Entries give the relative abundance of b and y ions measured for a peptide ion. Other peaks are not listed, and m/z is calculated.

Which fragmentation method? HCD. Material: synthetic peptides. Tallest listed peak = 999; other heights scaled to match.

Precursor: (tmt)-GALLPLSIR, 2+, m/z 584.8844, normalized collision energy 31
<peaks>
175.119 | 30 "y1",
471.313 | 20 "b3",
584.397 | 130 "b4",
585.372 | 999 "y5",
794.534 | 10 "b6",
881.566 | 20 "b7",
882.577 | 10 "y8"
</peaks>

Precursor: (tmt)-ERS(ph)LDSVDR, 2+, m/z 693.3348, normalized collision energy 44
<peaks>
175.119 | 999 "y1",
290.146 | 50 "y2",
359.213 | 150 "b1",
389.214 | 30 "y3",
455.715 | 10 "b5++",
476.246 | 480 "y4",
515.314 | 90 "b2",
591.273 | 30 "y5",
704.357 | 50 "y6",
1096.524 | 30 "b7"
</peaks>

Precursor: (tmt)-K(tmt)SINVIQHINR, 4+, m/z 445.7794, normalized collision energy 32
<peaks>
175.119 | 100 "y1",
270.156 | 110 "y4++",
289.162 | 100 "y2",
334.185 | 10 "y5++",
337.734 | 40 "b2++",
394.276 | 160 "b3++",
402.246 | 220 "y3",
451.297 | 999 "b4++",
460.291 | 30 "b8+++",
500.831 | 809 "b5++",
539.305 | 330 "y4",
557.373 | 230 "b6++",
621.403 | 180 "b7++",
667.363 | 270 "y5",
780.448 | 30 "y6"
</peaks>

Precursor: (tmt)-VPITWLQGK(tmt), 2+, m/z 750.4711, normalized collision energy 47
<peaks>
329.239 | 999 "b1",
376.276 | 210 "y1",
426.291 | 90 "b2",
433.297 | 450 "y2",
539.375 | 70 "b3",
561.356 | 280 "y3",
640.423 | 80 "b4",
674.440 | 160 "y4",
826.502 | 20 "b5",
860.519 | 60 "y5",
961.567 | 50 "y6",
1171.704 | 30 "y8"
</peaks>

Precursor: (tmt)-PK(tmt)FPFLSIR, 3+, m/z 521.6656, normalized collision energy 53
<peaks>
175.119 | 999 "y1",
188.121 | 10 "y3++",
288.203 | 120 "y2",
327.223 | 10 "b1",
342.744 | 529 "b2++",
375.235 | 120 "y3",
416.278 | 729 "b3++",
464.805 | 50 "b4++",
488.319 | 100 "y4",
538.339 | 170 "b5++",
594.881 | 20 "b6++",
635.388 | 80 "y5",
684.481 | 40 "b2",
732.440 | 200 "y6",
831.549 | 20 "b3",
879.509 | 50 "y7",
1075.670 | 10 "b5"
</peaks>